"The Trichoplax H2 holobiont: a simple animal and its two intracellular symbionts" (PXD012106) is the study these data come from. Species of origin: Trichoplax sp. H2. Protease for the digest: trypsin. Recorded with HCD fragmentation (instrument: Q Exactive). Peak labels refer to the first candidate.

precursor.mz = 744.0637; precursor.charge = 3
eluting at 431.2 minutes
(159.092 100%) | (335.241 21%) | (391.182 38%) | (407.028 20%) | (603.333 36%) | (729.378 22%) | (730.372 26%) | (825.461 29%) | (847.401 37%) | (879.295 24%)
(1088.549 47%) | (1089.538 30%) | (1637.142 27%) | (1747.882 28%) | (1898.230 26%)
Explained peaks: 391.182 y3; 603.333 y5; 847.401 y7; 1088.549 y10; 730.372 b7; 159.092 W immonium
Assignment: IPSSMLTIWLGAIDEVLDEK [0.90]
Modified residues: none
Calculated mass: 2229.1603 Da
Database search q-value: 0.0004
Protein match: uracil phosphoribosyltransferase (TRIADDRAFT_19984, B3RI24)